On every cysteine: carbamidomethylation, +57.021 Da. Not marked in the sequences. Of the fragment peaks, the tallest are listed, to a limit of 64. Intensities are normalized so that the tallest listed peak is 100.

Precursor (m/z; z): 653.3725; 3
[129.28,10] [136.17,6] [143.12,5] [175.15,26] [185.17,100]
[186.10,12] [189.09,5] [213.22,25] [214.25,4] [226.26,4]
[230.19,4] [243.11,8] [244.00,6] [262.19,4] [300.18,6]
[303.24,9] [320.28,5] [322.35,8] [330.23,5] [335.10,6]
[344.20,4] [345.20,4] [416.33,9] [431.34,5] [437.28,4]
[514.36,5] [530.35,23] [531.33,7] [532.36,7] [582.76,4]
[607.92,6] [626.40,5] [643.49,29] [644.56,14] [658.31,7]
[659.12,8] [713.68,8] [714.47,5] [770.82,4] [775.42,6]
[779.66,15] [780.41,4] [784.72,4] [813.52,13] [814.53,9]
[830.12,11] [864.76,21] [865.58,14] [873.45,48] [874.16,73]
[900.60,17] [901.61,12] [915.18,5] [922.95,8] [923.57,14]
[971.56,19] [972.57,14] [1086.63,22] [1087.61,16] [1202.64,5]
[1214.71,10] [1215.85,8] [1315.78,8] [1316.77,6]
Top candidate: LVSTNQTKDASGIINIKR (0.99)
Modifications: none
Chemical formula: C83H148N26O28
Monoisotopic mass: 1957.0956 Da
Matched intensity: 59%
Cleavages seen: 15 of 17
Measured neutral mass: 1957.096 Da
Assigned peaks: 175.15 y1; 185.17 a2; 213.22 b2; 300.18 b3; 303.24 y2; 416.33 y3; 530.35 y4; 531.33 y4 isotope; 607.92 y11^2+; 643.49 y5; 644.56 y5 isotope; 779.66 y14^2+; 813.52 y7; 830.12 y15^2+; 873.45 y16^2+; 900.60 y8; 901.61 y8 isotope; 922.95 y17^2+; 971.56 y9; 972.57 y9 isotope; 1086.63 y10; 1087.61 y10 isotope; 1202.64 b12; 1214.71 y11; 1215.85 y11 isotope

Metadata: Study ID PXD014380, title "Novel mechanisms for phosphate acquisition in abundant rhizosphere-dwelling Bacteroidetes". Origin (species): Flavobacterium sp. 316. The sample: strain: DSM2064 (UW101); treatment: phosphate replete; dose: 1.4 mM KH2PO4; medium: Minimal A medium with glucose. The protein sample was treated with trypsin for digestion. The experiment used Orbitrap Fusion ETD as its mass spectrometer. Fragment tolerance: 0.5 m/z.